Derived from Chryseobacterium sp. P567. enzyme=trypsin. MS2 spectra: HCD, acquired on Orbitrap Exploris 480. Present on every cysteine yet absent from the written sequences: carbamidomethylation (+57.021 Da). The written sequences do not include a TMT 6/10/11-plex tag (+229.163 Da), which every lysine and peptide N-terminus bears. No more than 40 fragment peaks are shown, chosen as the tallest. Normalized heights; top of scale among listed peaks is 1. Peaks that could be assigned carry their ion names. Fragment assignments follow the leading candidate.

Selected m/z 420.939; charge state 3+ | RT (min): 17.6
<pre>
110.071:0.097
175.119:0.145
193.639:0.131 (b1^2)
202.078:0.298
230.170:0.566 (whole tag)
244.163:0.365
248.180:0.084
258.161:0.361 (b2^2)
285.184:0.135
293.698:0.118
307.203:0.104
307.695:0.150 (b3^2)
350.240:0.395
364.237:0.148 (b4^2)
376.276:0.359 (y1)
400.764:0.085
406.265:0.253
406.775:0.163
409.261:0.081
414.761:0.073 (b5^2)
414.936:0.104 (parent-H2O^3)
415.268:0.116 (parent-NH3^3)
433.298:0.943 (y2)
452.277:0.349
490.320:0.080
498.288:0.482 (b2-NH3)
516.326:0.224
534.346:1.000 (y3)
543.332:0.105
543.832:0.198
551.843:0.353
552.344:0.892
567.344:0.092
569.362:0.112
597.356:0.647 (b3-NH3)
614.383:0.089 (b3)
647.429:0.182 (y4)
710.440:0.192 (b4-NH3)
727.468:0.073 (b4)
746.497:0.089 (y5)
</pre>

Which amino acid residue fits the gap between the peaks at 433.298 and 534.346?
The gap amounts to 101.048; the matching residue is threonine (T) at residue mass 101.048.

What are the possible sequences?
1) REVLTGK (99%)

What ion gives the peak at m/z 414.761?
m/z 414.761 corresponds to b5^2, i.e. the first 5 residues (REVLT), charge 2+.

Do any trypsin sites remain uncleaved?
Missed cleavages: 1; C-terminal to R1.

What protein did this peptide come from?
Transketolase (EG352_08410, A0AAD0YS00, Chryseobacterium indologenes), residues 39 to 45 (other genes whose proteins hold it: 5).

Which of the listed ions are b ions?
b1, b2, b3, b4 and b5.